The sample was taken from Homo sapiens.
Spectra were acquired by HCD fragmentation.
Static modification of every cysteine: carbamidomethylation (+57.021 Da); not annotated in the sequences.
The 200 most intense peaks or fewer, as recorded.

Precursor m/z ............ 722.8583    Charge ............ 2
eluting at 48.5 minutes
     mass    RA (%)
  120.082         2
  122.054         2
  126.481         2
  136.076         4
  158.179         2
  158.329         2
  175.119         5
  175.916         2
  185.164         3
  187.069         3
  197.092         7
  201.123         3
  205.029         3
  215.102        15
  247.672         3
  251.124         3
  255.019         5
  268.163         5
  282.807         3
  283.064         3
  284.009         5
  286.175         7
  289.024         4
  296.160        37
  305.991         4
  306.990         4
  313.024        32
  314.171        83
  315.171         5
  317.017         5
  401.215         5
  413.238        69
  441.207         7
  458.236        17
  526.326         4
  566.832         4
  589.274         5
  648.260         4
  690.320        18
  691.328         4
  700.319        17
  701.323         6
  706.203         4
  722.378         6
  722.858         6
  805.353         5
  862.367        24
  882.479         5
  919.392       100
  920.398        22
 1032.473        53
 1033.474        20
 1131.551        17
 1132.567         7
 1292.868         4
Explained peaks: 175.12 -> y1+; 197.09 -> b2-H2O+; 201.12 -> internal-TV; 215.10 -> b2+; 286.18 -> a3+; 296.16 -> b3-H2O+; 314.17 -> b3+; 315.17 -> b3+ 13C; 401.22 -> y3+; 413.24 -> b4+; 441.21 -> y4-NH3+; 458.24 -> y4+; 526.33 -> b5+; 589.27 -> y5+; 690.32 -> y6+; 691.33 -> y6+ 13C; 722.86 -> precursor++; 805.35 -> y7+; 862.37 -> y8+; 919.39 -> y9+; 920.40 -> y9+ 13C; 1032.47 -> y10+; 1033.47 -> y10+ 13C; 1131.55 -> y11+
Peptide call: (+42.01)-ATVVLGGDTMGPER
How sure: confident
Modified residues: acetylation on the N-terminus; Precursor mass error: -0.5 ppm; Bonds covered: 11 of 13; Source protein: Male-enhanced antigen 1 (MEA1, Q16626); Location: 15-28